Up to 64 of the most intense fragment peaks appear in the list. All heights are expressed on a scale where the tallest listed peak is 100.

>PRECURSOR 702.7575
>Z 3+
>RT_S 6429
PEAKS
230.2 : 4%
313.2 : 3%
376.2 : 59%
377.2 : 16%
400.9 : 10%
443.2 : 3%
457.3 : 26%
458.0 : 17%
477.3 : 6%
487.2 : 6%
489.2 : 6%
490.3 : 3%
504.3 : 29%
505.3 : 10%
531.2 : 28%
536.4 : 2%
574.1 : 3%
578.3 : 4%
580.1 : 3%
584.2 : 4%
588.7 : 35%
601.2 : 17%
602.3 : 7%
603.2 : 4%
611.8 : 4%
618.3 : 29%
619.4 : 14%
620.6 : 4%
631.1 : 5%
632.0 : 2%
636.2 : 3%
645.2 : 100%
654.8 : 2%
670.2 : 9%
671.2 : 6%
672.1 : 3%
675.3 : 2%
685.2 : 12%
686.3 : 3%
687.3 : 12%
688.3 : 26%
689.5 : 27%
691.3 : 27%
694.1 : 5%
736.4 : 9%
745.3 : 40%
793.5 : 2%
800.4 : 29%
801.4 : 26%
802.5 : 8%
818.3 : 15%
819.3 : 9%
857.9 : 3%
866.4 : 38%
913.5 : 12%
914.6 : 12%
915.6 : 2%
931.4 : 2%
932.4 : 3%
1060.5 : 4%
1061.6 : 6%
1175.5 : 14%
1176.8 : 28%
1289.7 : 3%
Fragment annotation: {"376.2": "y1", "504.3": "y2", "618.3": "y3", "818.3": "y5", "931.4": "y6", "574.1": "b4", "687.3": "b5", "913.5": "b7", "457.3": "b7++", "1060.5": "b8", "531.2": "b8++", "1175.5": "b9", "588.7": "b9++", "645.2": "b10++", "745.3": "b12++", "866.4": "b14++", "601.2": "y3-NH3", "688.3": "y4-NH3", "736.4": "b12-H2O++ or b12-NH3++", "800.4": "b6 or y5-H2O", "377.2": "y1 M+1", "505.3": "y2 M+1", "602.3": "y3-NH3 M+1", "619.4": "y3 M+1", "819.3": "y5 M+1"}
Matches:
  (tmt)-SLGSLILFDILSNQK(tmt): very strong, 99%
Molecular formula: C91[13C]8H166N20[15N]2O27; Precursor mass error: +0.2 ppm; Share of listed intensity explained: 67%; Observed mass: 2105.251 Da

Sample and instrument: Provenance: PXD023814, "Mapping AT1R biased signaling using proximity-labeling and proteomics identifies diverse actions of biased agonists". Species sampled: Homo sapiens. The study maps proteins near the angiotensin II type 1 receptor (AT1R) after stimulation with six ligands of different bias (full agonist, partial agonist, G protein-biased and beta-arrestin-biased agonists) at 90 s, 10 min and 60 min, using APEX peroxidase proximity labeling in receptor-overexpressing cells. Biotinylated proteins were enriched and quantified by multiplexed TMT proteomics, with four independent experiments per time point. The sample: material: cells (streptavidin-enriched proximity-labeled proteins); genotype: doxycycline-inducible AT1R-APEX overexpression; extract: biotin-streptavidin enrichment; method: TMT multiplexed labeling, Orbitrap. Peptides were produced with trypsin as the protease. These are CID spectra. The fragment scans are low resolution (about ±0.5 m/z).